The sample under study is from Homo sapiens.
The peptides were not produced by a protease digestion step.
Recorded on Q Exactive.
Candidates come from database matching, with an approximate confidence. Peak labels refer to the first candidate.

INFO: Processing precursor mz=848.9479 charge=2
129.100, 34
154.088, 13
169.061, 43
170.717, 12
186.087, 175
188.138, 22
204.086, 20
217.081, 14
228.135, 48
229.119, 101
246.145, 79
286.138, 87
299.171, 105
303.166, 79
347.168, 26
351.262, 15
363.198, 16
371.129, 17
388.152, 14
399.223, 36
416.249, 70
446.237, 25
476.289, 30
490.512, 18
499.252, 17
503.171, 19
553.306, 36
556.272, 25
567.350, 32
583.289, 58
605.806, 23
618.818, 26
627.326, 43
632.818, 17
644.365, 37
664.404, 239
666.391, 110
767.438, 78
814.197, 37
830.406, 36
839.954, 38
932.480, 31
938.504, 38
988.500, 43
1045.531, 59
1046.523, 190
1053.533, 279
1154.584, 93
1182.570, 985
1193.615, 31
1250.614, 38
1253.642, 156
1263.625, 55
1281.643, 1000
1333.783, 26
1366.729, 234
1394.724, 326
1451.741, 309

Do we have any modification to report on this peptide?
None.

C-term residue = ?
Valine, written V.

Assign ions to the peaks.
246.145 y2 | 303.166 y3 | 416.249 y4 | 644.365 y6 | 553.306 b5 | 666.391 b6 | 767.438 b7 | 938.504 b9 | 1053.533 b10 | 1182.570 b11 | 1281.643 b12 | 1394.724 b13 | 1451.741 b14 | 228.135 y2-H2O | 229.119 y2-NH3 | 286.138 y3-NH3 | 399.223 y4-NH3 | 627.326 y6-NH3 | 1263.625 b12-H2O | 632.818 b12-NH3^2+ | 1154.584 a11 | 1253.642 a12 | 1366.729 a13 | 186.087 internal GQ | 299.171 internal IGQ

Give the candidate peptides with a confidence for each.
- APREVLTGNDEVIGQV, very high

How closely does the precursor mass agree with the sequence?
Theoretical m/z = 848.9469, thus error = +1.2 ppm.

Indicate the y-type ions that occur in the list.
y2, y3, y4 and y6.

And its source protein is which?
V-type proton ATPase subunit S1 (ATP6AP1, Q15904), residues 191 to 206.